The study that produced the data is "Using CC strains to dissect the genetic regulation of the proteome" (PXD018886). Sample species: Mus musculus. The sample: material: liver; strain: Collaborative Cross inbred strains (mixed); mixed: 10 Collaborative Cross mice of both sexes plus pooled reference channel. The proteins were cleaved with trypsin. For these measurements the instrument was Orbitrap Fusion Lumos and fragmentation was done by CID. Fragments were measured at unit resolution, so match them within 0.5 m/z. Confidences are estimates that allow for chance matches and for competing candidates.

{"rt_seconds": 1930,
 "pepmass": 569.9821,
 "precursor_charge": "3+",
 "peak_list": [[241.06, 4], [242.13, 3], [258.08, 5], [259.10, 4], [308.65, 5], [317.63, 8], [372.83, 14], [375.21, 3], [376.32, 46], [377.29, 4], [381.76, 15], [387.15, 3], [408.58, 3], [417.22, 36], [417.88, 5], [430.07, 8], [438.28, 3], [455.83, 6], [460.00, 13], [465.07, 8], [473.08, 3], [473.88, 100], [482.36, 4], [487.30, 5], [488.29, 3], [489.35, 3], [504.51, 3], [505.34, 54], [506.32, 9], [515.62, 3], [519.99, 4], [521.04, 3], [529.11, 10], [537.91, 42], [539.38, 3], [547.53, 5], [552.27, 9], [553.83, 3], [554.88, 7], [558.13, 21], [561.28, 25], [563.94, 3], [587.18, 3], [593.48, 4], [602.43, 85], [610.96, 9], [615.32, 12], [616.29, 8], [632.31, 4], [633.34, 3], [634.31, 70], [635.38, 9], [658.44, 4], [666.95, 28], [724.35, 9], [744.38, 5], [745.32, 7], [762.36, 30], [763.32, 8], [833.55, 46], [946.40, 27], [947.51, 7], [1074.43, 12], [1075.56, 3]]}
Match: [TMT6plex]-SLGQW[Dioxidation]LQEEK[TMT6plex] (probable, 90%)
Modifications: a TMT 6/10/11-plex tag on the N-terminus, dioxidation on W5 and a TMT 6/10/11-plex tag on K10 | Chemical formula: C70[13C]8H124N16[15N]2O24 | Monoisotopic mass: 1706.9245 Da | Error: -0.0 ppm | Share of listed intensity explained: 74% | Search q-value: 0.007 | From protein: Carbamoyl-phosphate synthase [ammonia], mitochondrial (Cps1, Q8C196) | Organism: Mus musculus | Observed mass: 1706.924 Da | Residues the ladder does not order: S1-L2, G3-Q4
Fragment annotation:
376.32: y1
377.29: y1 isotope
381.76: y4++
417.22: b5++
430.07: b2
438.28: y5++
473.88: b6++
505.34: y2
506.32: y2 isotope
537.91: b7++
547.53: y6++
602.43: b8++
615.32: b4
634.31: y3
635.38: y3 isotope
666.95: b9++
744.38: y4-H2O
745.32: y4-NH3
762.36: y4
763.32: y4 isotope
833.55: b5
946.40: b6
947.51: b6 isotope
1074.43: b7